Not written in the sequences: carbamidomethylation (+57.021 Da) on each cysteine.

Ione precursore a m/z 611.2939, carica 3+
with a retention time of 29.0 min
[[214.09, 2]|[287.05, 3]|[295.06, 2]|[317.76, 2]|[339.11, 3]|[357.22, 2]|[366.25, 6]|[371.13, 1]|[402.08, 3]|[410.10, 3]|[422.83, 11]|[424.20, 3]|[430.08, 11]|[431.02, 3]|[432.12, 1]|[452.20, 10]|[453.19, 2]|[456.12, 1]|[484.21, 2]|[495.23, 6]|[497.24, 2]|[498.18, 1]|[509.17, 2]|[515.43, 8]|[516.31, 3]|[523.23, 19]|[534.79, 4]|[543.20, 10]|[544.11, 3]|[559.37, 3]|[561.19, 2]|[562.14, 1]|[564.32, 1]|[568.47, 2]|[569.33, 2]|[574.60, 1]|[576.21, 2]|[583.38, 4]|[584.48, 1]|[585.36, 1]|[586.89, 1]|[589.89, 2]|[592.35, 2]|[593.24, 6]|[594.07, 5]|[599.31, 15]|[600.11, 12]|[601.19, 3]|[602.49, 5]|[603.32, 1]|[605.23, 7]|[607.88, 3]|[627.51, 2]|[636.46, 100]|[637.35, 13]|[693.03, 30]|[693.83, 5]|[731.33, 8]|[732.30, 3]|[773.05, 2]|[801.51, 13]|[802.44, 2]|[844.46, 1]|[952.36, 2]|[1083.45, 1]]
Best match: ETGCLGPSWLPHHQGR
Chance of being right: 99%
PTMs: only the fixed ones
Calculated monoisotopic mass: 1830.8584 Da
Assigned peaks: y(4) (497.24), y(5)^2+ (317.76), y(6) (731.33), y(6)^2+ (366.25), y(7)^2+ (422.83), y(9)^2+ (559.37), y(10)^2+ (607.88), y(11)^2+ (636.46), y(12)^2+ (693.03), y(13)^2+ (773.05), y(14)^2+ (801.51), b(5) (561.19), b(4)-H2O (430.08), b(5)-H2O (543.20), b(4)-H2O iso1 (431.02), b(5)-H2O iso1 (544.11), y(6) iso1 (732.30)

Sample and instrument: Conditions of this sample: run type: standard; material: synthetic tryptic peptide pool. Instrument and fragmentation method: Orbitrap Fusion ETD, CID. Fragment tolerance: 0.5 m/z. These are synthetic peptides, not a digest.